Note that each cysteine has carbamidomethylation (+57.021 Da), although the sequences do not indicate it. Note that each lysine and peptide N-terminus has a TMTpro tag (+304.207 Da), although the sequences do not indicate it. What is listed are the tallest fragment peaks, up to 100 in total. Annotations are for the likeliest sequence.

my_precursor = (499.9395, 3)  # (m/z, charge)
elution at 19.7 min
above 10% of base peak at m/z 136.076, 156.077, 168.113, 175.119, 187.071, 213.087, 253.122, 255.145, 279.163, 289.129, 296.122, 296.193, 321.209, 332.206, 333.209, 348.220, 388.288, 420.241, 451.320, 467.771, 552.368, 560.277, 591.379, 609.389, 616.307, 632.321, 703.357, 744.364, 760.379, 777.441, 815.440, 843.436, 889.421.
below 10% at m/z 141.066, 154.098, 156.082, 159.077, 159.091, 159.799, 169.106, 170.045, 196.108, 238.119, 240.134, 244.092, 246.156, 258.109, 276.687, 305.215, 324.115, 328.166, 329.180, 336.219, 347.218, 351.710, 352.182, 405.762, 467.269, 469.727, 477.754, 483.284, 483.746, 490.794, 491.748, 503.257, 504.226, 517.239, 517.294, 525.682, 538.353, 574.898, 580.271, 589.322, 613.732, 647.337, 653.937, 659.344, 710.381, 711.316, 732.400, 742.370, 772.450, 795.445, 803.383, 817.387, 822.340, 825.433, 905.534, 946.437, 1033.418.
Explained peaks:
- y1, 451.320
- y2, 552.368
- y2++, 276.687
- y3, 609.389
- y5, 795.445
- b1, 420.241
- b2, 517.294
- b3, 632.321
- b4, 703.357
- b5, 760.379
- b6, 889.421
- b7, 946.437
- y3-H2O, 591.379
- y3-H2O++, 296.193
- y5-H2O, 777.441
- b5-H2O, 742.370
- int. DAG, 244.092
- int. AGE, 258.109
- cleaved tag, 305.215
ID: DPDAGEGTK, probability 99%
Molecular formula: C51[13C]14H106N12[15N]4O23
Explained intensity: 37%
Bond coverage: 8 of 8
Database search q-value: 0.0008
Source protein: DmX-like protein 2 (Dmxl2, Q8BPN8)
Protein's organism: Mus musculus
Neutral mass: 1496.797 Da
Order not fixed by the main ion series: none

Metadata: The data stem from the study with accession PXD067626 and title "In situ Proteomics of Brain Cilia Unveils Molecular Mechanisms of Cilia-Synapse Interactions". Origin (species): Mus musculus. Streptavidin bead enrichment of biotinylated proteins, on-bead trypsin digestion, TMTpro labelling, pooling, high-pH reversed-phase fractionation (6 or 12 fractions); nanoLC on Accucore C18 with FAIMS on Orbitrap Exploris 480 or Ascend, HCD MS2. Recorded for this sample: extract: streptavidin-enriched biotinylated proteins; fraction: fraction 2. Protease: trypsin. Fragmentation: HCD.